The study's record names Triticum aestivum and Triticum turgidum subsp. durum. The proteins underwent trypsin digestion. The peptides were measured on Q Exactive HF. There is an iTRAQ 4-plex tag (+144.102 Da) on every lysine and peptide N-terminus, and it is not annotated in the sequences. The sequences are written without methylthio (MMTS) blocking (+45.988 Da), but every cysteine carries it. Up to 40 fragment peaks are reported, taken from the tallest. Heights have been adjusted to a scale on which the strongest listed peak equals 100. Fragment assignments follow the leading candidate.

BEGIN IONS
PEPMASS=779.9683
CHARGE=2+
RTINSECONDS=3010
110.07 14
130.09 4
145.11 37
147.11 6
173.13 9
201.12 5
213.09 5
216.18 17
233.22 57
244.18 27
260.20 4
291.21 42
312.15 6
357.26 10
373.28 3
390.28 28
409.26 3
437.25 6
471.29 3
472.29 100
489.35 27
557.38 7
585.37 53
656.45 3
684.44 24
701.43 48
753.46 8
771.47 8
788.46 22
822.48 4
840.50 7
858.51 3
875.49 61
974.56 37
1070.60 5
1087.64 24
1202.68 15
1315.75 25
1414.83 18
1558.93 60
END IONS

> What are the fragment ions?
y1 at 291.21, y2 at 390.28, y3 at 489.35, y5 at 701.43, y6 at 788.46, y7 at 875.49, y8 at 974.56, y9 at 1087.64, y10 at 1202.68, y11 at 1315.75, b1 at 244.18, b2 at 357.26, b3 at 472.29, b4 at 585.37, b5 at 684.44, b6 at 771.47, b7 at 858.51, b6-H2O at 753.46, b7-H2O at 840.50, a1 at 216.18, a4 at 557.38, a5 at 656.45, prec at 1558.93, PD internal at 213.09, PDV internal at 312.15, cleaved tag at 145.11

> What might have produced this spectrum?
VIDLVSSPDVVK
Confidence: confident, 99%

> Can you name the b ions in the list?
b1, b2, b3, b4, b5, b6 and b7.

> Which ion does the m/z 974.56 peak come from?
mz=974.56; ion=y8; description=the last 8 residues (VSSPDVVK), charge 1+

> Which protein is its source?
Small ribosomal subunit protein uS10 (LOC123088168, A0A3B6TJK6, Triticum aestivum), residues 124 to 135 (shared; other genes: 3).

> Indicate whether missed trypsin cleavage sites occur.
Count: 0.